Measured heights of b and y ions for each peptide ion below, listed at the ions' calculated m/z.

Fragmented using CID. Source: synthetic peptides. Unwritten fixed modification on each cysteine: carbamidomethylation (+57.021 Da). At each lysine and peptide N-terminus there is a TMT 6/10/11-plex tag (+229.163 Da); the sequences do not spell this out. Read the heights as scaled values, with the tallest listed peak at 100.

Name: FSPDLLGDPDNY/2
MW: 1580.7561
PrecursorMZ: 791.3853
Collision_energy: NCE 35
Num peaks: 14
296.124 3 y2+
377.239 3 b1+
464.271 7 b2+
508.204 61 y4+
623.231 9 y5+
676.350 22 b4+
680.252 36 y6+
902.518 67 b6+
906.420 3 y8+
959.540 14 b7+
1074.567 100 b8+
1118.500 4 y10+
1205.532 2 y11+
1286.647 3 b10+

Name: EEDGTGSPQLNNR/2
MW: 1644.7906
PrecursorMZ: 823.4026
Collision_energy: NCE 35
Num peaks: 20
359.213 8 b1+
403.205 2 y3+
443.230 30 y8++
488.255 9 b2+
516.289 4 y4+
603.282 94 b3+
644.347 2 y5+
660.304 5 b4+
741.400 17 y6+
761.352 11 b5+
885.454 11 y8+
905.405 22 b7+
986.501 4 y9+
1043.523 100 y10+
1130.516 8 b9+
1158.550 13 y11+
1243.600 6 b10+
1287.592 8 y12+
1357.643 4 b11+
1471.686 6 b12+

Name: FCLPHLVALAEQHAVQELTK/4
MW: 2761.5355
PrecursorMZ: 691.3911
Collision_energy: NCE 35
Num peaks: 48
376.276 19 y1+
377.239 4 b1+
424.258 2 y5++
442.736 56 b5++
477.323 46 y2+
499.278 28 b6++
537.269 5 b2+
548.812 35 b7++
577.840 5 y8++
582.650 49 b13+++
584.331 48 b8++
589.339 1 y14+++
590.407 25 y3+
606.329 89 b14+++
627.033 2 y15+++
639.352 59 b15+++
640.873 24 b9++
641.869 6 y9++
650.353 16 b3+
672.719 4 y16+++
676.392 18 b10++
682.038 22 b16+++
706.391 1 y10++
719.450 26 y4+
725.052 100 b17+++
740.913 23 b11++
741.909 19 y11++
742.765 4 y18+++
747.406 3 b4+
762.747 16 b18+++
796.109 1 y19+++
796.430 21 b19+++
798.451 16 y12++
804.942 27 b12++
833.970 28 y13++
847.509 27 y5+
873.472 7 b13++
883.504 34 y14++
884.465 12 b5+
908.990 8 b14++
940.046 14 y15++
946.577 20 y6+
958.524 32 b15++
1008.576 2 y16++
1017.614 8 y7+
1022.554 6 b16++
1087.075 12 b17++
1154.673 2 y8+

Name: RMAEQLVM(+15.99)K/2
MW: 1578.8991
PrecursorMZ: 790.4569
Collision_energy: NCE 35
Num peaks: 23
359.199 4 b4++
376.276 52 y1+
386.271 15 b1+
432.265 4 y5++
479.771 2 b6++
517.312 7 b2+
523.311 13 y2+
529.305 11 b7++
532.305 2 y7++
588.349 17 b3+
597.825 4 y8++
602.823 11 b8++
622.380 13 y3+
717.392 100 b4+
735.464 17 y4+
845.450 17 b5+
863.522 43 y5+
958.534 17 b6+
992.565 7 y6+
1057.603 37 b7+
1063.602 4 y7+
1194.642 13 y8+
1204.638 22 b8+